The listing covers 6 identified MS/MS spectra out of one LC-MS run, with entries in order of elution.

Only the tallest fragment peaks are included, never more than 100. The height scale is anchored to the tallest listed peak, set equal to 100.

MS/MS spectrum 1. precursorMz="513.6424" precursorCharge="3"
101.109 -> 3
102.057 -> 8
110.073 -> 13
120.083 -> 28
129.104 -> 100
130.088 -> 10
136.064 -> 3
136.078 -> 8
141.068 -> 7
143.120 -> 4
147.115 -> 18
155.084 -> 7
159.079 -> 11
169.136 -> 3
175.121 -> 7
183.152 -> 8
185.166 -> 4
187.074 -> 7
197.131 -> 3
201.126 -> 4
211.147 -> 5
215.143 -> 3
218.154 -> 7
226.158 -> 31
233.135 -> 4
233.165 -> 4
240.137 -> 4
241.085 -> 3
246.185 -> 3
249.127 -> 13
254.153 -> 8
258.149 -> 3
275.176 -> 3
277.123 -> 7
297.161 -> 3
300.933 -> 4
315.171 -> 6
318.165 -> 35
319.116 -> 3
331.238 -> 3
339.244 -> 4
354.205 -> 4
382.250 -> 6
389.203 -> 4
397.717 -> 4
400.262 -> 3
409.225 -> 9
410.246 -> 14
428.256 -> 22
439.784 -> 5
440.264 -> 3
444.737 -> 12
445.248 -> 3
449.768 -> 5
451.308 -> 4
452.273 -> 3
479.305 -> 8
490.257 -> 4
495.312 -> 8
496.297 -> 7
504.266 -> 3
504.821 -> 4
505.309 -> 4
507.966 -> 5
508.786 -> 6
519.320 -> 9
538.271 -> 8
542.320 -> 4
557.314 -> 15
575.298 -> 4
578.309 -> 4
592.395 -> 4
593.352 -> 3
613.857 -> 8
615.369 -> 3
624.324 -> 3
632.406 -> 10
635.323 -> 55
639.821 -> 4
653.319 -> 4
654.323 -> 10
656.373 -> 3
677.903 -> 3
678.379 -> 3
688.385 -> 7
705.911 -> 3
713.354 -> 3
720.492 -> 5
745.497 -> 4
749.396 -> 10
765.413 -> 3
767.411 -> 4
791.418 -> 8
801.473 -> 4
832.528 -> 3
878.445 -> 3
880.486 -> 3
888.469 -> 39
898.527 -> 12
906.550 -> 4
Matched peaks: [(147.115, "y1"), (218.154, "y2"), (331.238, "y3"), (519.320, "y5"), (632.406, "y6"), (745.497, "y7"), (832.528, "y8"), (542.320, "y10²⁺"), (656.373, "y12²⁺"), (705.911, "y13²⁺"), (593.352, "b5"), (354.205, "b6²⁺"), (397.717, "b7²⁺"), (129.104, "y1-H2O"), (130.088, "y1-NH3"), (201.126, "y2-NH3"), (400.262, "y4-H2O"), (211.147, "b2-NH3"), (389.203, "b7-NH3²⁺"), (445.248, "b8-H2O²⁺"), (688.385, "b13-NH3²⁺"), (101.109, "a1"), (507.966, "p-NH3³⁺"), (102.057, "immonium E"), (110.073, "immonium H")]
Proposed peptides:
1) KVVEHNSLITSIAK [0.99]
Formula: C68H119N19O21
Theoretical neutral mass: 1537.8828 Da
Share of listed intensity explained: 29%
Neutral mass: 1537.905 Da
Stretches of unproven order: V3-E4, T10-S11
Further peaks fit a co-eluting peptide: KPIIAGNWK, 2+, precursor 513.82. Ions: b2 226.158, b3 339.244, y4 504.266, y5 575.298, y7 801.473, y8 898.527

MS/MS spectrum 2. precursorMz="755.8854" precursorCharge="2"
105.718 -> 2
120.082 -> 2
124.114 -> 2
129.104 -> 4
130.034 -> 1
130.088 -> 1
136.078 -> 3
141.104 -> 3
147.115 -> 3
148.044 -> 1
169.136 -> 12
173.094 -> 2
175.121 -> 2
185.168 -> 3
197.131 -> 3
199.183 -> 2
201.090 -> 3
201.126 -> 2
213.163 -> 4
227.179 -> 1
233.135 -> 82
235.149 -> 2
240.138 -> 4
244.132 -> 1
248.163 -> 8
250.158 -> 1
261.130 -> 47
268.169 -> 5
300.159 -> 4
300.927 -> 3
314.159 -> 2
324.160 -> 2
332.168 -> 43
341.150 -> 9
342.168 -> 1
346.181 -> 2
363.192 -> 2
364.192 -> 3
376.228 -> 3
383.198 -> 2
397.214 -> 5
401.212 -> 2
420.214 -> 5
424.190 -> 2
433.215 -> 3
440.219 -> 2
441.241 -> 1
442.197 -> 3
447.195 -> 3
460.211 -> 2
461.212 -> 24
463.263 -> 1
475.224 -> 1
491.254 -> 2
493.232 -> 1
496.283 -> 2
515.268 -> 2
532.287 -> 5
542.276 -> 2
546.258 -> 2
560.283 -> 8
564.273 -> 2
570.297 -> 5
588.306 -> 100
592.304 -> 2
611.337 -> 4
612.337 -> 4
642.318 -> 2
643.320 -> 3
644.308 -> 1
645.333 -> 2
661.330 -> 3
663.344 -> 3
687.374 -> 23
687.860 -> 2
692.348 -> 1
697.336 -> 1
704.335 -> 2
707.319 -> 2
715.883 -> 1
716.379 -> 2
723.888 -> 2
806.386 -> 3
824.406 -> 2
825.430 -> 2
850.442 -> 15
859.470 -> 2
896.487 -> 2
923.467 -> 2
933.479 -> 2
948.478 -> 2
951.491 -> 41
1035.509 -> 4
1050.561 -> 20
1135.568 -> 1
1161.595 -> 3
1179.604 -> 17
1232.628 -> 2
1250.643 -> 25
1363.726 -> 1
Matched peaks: [(147.115, "y1"), (248.163, "y2"), (363.192, "y3"), (420.214, "y4"), (491.254, "y5"), (588.306, "y6"), (687.374, "y7"), (850.442, "y8"), (951.491, "y9"), (1050.561, "y10"), (1179.604, "y11"), (1250.643, "y12"), (1363.726, "y13"), (261.130, "b2"), (332.168, "b3"), (461.212, "b4"), (560.283, "b5"), (661.330, "b6"), (923.467, "b8"), (129.104, "y1-H2O"), (130.088, "y1-NH3"), (570.297, "y6-H2O"), (933.479, "y9-H2O"), (1161.595, "y11-H2O"), (1232.628, "y12-H2O"), (197.131, "b2-CH4SO"), (268.169, "b3-CH4SO"), (314.159, "b3-H2O"), (397.214, "b4-CH4SO"), (496.283, "b5-CH4SO"), (542.276, "b5-H2O"), (643.320, "b6-H2O"), (806.386, "b7-H2O"), (859.470, "b8-CH4SO"), (233.135, "a2"), (433.215, "a4"), (532.287, "a5"), (723.888, "p-CH4SO²⁺"), (173.094, "internal AE-CO"), (201.090, "internal AE"), (201.126, "internal VT"), (300.159, "internal AEV"), (341.150, "internal PAGD"), (346.181, "internal VTY-H2O"), (364.192, "internal VTY"), (442.197, "internal PAGDT"), (463.263, "internal VTYV"), (493.232, "internal EVTY"), (136.078, "immonium Y")]
Proposed peptides:
1) M[Oxidation]IAEVTYVPAGDTK [0.99]
Formula: C66H107N15O23S
Theoretical neutral mass: 1509.7385 Da
Share of listed intensity explained: 83%
Neutral mass: 1509.756 Da
Stretches of unproven order: none

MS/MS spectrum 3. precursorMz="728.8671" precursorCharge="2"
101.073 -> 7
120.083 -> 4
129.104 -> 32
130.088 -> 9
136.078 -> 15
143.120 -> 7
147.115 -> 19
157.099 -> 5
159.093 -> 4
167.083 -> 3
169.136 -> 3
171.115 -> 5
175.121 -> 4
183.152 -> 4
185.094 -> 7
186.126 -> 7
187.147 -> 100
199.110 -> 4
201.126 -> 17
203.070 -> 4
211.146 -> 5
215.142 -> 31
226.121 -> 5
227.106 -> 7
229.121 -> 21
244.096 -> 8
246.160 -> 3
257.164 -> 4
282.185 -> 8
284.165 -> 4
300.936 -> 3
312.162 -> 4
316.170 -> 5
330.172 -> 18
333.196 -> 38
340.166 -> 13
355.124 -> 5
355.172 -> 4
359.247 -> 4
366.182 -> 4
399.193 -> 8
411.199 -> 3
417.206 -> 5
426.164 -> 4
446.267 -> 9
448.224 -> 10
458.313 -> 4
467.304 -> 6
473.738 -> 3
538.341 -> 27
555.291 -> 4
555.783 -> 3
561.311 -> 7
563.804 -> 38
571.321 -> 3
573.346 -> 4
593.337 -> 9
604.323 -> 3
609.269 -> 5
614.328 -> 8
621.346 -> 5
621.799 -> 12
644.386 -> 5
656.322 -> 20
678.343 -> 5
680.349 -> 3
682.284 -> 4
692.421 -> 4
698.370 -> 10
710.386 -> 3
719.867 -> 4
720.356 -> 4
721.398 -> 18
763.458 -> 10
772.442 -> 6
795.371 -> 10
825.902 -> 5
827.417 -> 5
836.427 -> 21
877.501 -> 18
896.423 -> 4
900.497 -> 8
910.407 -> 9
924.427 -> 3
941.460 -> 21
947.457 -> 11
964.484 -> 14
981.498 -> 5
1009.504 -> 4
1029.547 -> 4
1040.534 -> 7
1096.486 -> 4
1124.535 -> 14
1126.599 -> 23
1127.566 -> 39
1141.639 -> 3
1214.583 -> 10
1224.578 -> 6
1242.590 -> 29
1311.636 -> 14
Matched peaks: [(147.115, "y1"), (333.196, "y2"), (448.224, "y3"), (561.311, "y4"), (698.370, "y5"), (827.417, "y6"), (941.460, "y7"), (1040.534, "y8"), (1127.566, "y9"), (1242.590, "y10"), (621.799, "y10²⁺"), (678.343, "y11²⁺"), (215.142, "b2"), (330.172, "b3"), (417.206, "b4"), (896.423, "b8"), (1009.504, "b9"), (1124.535, "b10"), (129.104, "y1-H2O"), (130.088, "y1-NH3"), (316.170, "y2-NH3"), (924.427, "y7-NH3"), (1224.578, "y10-H2O"), (312.162, "b3-H2O"), (399.193, "b4-H2O"), (187.147, "a2"), (719.867, "p-H2O²⁺"), (720.356, "p-NH3²⁺"), (203.070, "internal DS"), (244.096, "internal NE"), (366.182, "internal HLD"), (159.093, "immonium W")]
Proposed peptides:
1) TLDSVNEHLDWK [0.99]
Formula: C64H97N17O22
Theoretical neutral mass: 1455.6994 Da
Share of listed intensity explained: 46%
Neutral mass: 1455.720 Da
Stretches of unproven order: none
Further peaks fit a co-eluting peptide: DLTPEQQADVIAR, 2+, precursor 728.39. Ions: y1 175.121, b2 229.121, y2 246.160, y3 359.247, y4 458.313, y5 573.346, y7 772.442, y8 900.497, y9 1029.547, y10 1126.599

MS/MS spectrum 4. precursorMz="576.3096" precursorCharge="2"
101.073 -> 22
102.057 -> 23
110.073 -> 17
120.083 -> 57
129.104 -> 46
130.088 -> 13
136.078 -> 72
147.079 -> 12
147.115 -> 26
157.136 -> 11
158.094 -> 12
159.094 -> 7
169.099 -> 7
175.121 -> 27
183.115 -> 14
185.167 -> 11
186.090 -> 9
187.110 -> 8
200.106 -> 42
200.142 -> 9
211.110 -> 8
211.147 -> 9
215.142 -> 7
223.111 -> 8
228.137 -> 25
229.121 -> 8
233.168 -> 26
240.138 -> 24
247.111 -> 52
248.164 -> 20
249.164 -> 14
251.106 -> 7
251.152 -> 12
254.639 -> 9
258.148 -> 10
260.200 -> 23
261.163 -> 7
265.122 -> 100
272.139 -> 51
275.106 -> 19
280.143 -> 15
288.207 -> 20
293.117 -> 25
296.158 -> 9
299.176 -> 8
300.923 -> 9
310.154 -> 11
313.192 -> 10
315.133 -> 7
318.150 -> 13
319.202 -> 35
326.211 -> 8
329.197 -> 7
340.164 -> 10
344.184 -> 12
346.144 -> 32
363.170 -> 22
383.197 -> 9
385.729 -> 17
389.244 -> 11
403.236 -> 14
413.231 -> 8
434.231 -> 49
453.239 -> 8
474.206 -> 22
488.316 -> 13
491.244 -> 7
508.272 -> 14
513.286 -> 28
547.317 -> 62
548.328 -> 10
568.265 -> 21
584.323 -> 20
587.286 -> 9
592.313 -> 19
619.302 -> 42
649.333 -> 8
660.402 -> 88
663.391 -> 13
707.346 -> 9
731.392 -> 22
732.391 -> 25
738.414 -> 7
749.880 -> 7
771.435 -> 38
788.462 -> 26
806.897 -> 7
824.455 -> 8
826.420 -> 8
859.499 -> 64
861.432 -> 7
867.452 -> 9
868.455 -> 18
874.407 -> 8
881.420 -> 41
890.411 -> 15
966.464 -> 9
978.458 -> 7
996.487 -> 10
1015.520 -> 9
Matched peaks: [(147.115, "y1"), (248.164, "y2"), (319.202, "y3"), (434.231, "y4"), (547.317, "y5"), (660.402, "y6"), (788.462, "y7"), (859.499, "y8"), (293.117, "b2"), (129.104, "y1-H2O"), (130.088, "y1-NH3"), (771.435, "y7-NH3"), (385.729, "y7-H2O²⁺"), (275.106, "b2-H2O"), (346.144, "b3-H2O"), (474.206, "b4-H2O"), (587.286, "b5-H2O"), (102.057, "a1"), (265.122, "a2"), (313.192, "internal AQL"), (363.170, "internal YAQ"), (101.073, "immonium Q"), (136.078, "immonium Y")]
Proposed peptides:
1) EYAQLLDATK [0.99]
Formula: C51H82N12O18
Theoretical neutral mass: 1150.5870 Da
Share of listed intensity explained: 42%
Neutral mass: 1150.605 Da
Stretches of unproven order: E1-Y2

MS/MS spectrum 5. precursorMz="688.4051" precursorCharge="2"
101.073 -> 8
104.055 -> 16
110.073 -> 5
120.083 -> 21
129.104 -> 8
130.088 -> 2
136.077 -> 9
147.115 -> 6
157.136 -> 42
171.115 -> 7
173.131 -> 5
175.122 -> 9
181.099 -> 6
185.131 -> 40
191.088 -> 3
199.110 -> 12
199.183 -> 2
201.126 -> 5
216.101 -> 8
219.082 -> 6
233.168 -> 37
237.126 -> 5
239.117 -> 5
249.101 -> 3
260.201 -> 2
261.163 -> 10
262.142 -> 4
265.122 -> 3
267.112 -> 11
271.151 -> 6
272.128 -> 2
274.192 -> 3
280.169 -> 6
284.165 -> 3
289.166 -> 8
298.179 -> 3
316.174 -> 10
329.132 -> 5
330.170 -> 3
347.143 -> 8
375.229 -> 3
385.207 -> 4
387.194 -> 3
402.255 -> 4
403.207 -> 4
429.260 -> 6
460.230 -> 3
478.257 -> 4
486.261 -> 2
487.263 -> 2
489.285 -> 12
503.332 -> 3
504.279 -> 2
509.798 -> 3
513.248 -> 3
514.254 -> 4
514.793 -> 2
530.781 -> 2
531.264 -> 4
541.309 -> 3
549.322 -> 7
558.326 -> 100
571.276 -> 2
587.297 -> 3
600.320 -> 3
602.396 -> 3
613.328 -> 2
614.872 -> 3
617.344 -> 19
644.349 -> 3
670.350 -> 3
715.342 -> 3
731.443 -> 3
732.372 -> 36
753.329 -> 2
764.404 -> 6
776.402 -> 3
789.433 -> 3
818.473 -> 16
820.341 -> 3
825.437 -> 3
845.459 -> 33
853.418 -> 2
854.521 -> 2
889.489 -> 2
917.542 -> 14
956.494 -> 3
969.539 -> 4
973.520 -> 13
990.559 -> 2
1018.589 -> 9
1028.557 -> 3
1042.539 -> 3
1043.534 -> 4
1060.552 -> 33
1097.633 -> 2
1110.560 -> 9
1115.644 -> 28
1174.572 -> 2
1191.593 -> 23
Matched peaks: [(147.115, "y1"), (262.142, "y2"), (375.229, "y3"), (602.396, "y5"), (731.443, "y6"), (818.473, "y7"), (917.542, "y8"), (1018.589, "y9"), (509.798, "y9²⁺"), (1115.644, "y10"), (614.872, "y11²⁺"), (261.163, "b2"), (129.104, "y1-H2O"), (130.088, "y1-NH3"), (1097.633, "b10-NH3"), (549.322, "b10-NH3²⁺"), (233.168, "a2"), (280.169, "internal PTV-H2O"), (298.179, "internal PTV"), (514.254, "internal PTVSE"), (613.328, "internal PTVSEV"), (120.083, "immonium F")]
Proposed peptides:
1) FLPTVSEVKLDK [0.99]
Formula: C64H106N14O19
Theoretical neutral mass: 1374.7759 Da
Share of listed intensity explained: 23%
Neutral mass: 1374.796 Da
Stretches of unproven order: V8-K9

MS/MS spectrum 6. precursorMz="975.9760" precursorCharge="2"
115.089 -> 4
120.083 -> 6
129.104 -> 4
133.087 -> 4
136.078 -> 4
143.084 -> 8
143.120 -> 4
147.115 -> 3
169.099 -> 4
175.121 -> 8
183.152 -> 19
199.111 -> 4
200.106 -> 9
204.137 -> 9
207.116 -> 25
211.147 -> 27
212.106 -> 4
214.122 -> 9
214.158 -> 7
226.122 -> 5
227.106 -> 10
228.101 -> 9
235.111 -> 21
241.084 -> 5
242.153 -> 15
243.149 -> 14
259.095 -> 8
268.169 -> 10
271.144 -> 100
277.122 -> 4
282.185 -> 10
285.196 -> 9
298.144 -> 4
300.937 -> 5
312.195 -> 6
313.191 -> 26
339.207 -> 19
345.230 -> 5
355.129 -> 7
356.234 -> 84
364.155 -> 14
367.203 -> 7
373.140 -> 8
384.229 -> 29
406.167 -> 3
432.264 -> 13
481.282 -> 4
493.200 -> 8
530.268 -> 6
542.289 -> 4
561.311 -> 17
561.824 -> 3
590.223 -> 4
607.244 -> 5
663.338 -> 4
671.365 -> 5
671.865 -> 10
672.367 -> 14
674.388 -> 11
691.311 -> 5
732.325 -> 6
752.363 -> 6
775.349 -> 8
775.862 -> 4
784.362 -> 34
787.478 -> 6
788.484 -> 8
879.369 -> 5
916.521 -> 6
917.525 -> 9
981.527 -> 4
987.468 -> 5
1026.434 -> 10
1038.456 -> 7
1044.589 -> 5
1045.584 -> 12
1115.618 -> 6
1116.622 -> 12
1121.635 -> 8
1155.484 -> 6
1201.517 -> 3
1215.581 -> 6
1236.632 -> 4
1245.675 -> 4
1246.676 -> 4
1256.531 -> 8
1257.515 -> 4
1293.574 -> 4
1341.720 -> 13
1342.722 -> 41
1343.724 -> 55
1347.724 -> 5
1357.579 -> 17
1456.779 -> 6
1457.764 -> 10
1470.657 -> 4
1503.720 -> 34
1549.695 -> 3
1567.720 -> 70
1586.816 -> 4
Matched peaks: [(147.115, "y1"), (204.137, "y2"), (367.203, "y3"), (530.268, "y4"), (732.325, "y6"), (879.369, "y7"), (1026.434, "y8"), (1155.484, "y9"), (1256.531, "y10"), (1357.579, "y11"), (1470.657, "y12"), (1567.720, "y13"), (784.362, "y13²⁺"), (143.084, "b2"), (214.122, "b3"), (271.144, "b4"), (384.229, "b5"), (481.282, "b6"), (129.104, "y1-H2O"), (1293.574, "y11-CH4SO"), (1503.720, "y13-CH4SO"), (1549.695, "y13-H2O"), (752.363, "y13-CH4SO²⁺"), (115.089, "a2"), (243.149, "a4"), (356.234, "a5"), (200.106, "internal AAG"), (242.153, "internal AGI"), (268.169, "internal GIP"), (312.195, "internal PLT"), (313.191, "internal AAGI"), (339.207, "internal AGIP"), (542.289, "internal PLTTE"), (120.083, "immonium F"), (136.078, "immonium Y")]
Proposed peptides:
1) AAAGIPLTTEFM[Oxidation]SDYYGK [0.99]
Formula: C88H131N19O29S
Theoretical neutral mass: 1949.9081 Da
Share of listed intensity explained: 50%
Neutral mass: 1949.937 Da
Stretches of unproven order: S13-D14
Further peaks fit a co-eluting peptide: SFEENPEAQELLESGIR, 2+, precursor 974.48. Ions: y1 175.121, b2 235.111, y3 345.230, b3 364.155, y4 432.264, b4 493.200, b5 607.244, y6 674.388, y7 787.478, y8 916.521, y9 1044.589, y10 1115.618, y12 1341.720

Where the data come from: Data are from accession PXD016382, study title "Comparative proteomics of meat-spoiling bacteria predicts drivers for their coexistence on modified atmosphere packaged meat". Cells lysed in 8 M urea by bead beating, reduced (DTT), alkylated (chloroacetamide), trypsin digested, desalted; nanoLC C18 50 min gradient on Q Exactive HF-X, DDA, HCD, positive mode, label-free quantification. The proteins underwent trypsin digestion. Instrument: Q Exactive HF-X, HCD.